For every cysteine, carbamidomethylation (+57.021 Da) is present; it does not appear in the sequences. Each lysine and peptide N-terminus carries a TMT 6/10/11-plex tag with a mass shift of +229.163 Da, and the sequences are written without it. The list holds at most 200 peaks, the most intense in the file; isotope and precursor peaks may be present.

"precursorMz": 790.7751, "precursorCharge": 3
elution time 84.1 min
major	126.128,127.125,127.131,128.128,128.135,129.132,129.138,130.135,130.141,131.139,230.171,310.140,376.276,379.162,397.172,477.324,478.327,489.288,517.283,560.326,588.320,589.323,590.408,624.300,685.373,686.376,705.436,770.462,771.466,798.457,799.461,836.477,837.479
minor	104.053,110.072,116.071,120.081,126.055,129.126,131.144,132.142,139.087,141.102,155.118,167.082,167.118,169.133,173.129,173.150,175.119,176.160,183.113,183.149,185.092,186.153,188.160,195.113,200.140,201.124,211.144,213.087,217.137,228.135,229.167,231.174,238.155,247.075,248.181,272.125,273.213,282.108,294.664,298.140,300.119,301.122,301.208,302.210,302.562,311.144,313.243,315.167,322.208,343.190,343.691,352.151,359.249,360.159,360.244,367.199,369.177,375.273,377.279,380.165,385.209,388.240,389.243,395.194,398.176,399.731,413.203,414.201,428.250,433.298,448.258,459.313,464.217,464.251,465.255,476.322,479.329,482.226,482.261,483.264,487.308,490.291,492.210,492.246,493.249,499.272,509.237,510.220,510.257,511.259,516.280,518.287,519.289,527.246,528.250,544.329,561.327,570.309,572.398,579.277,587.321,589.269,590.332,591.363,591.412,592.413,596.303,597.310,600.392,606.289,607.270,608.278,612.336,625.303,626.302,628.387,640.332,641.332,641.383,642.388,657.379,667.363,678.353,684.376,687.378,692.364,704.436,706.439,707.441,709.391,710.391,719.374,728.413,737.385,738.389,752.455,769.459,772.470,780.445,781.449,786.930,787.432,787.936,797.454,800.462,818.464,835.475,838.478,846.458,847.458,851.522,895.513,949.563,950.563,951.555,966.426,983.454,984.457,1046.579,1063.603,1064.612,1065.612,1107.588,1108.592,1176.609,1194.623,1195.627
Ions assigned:
mz,ion
376.276,y1 +K
477.324,y2 +T
590.408,y3 +I
705.436,y4 +D
836.477,y5 +M
949.563,y6 +I
1063.603,y7 +N
786.930,y12^2
301.208,b1 +A
388.240,b2 +S
517.283,b3 +E
588.320,b4 +A
685.373,b5 +P
798.457,b6 +L
895.513,b7 +P
1107.588,b9 +PD
1194.623,b10 +S
359.249,y1-NH3
459.313,y2-H2O
572.398,y3-H2O
818.464,y5-H2O
1046.579,y7-NH3
499.272,b3-H2O
570.309,b4-H2O
667.363,b5-H2O
780.445,b6-H2O
1176.609,b10-H2O
273.213,a1
360.244,a2
489.288,a3
560.326,a4
657.379,a5
770.462,a6
167.118,int. PP-CO
173.129,int. SL-CO
183.113,int. SL-H2O
183.149,int. PL-CO
185.092,int. PD-CO
195.113,int. PP
200.140,int. LN-CO
201.124,int. SL
211.144,int. PL
213.087,int. PD
228.135,int. LN
247.075,int. MD
282.108,int. PDS-H2O
298.140,int. EAP
300.119,int. PDS
310.140,int. PPD
315.167,int. SLN
360.159,int. IMD
397.172,int. PPDS
413.203,int. PDSL
428.250,int. SLNI
510.257,int. PPDSL
527.246,int. PDSLN
624.300,int. PPDSLN
640.332,int. PDSLNI
104.053,immonium M
230.171,tag ion
126.128,reporter ion
127.125,reporter ion
127.131,reporter ion
128.128,reporter ion
128.135,reporter ion
129.126,reporter ion
129.132,reporter ion
129.138,reporter ion
130.135,reporter ion
130.141,reporter ion
131.139,reporter ion
131.144,reporter ion
132.142,reporter ion 13C
231.174,tag ion 13C
301.122,int. PDS 13C
302.210,b1 13C
311.144,int. PPD 13C
377.279,y1 13C
389.243,b2 13C
398.176,int. PPDS 13C
478.327,y2 13C
479.329,y2 13C2
490.291,a3 13C
511.259,int. PPDSL 13C
518.287,b3 13C
519.289,b3 13C2
528.250,int. PDSLN 13C
561.327,a4 13C
589.323,b4 13C
590.332,b4 13C2
591.412,y3 13C
592.413,y3 13C2
625.303,int. PPDSLN 13C
626.302,int. PPDSLN 13C2
641.332,int. PDSLNI 13C
686.376,b5 13C
687.378,b5 13C2
706.439,y4 13C
707.441,y4 13C2
771.466,a6 13C
772.470,a6 13C2
781.449,b6-H2O 13C
787.432,y12^2 13C
787.936,y12^2 13C2
799.461,b6 13C
800.462,b6 13C2
837.479,y5 13C
838.478,y5 13C2
950.563,y6 13C
1064.612,y7 13C
1065.612,y7 13C2
1108.592,b9 13C
1195.627,b10 13C
Ranking:
- ASEAPLPPDSLNIMDITK: 99%
Formula: C99[13C]8H178N22[15N]2O33S
Calculated monoisotopic mass: 2369.2918 Da
Precursor mass error: +4.9 ppm
Source protein: Titin (Ttn, A2ASS6)
Precursor neutral mass: 2369.303 Da
Residues whose order the peaks leave open: P8-D9

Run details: Organism(s): Mus musculus. Conditions of this sample: material: skeletal muscle. The digesting enzyme was trypsin. Source instrument: Q Exactive HF.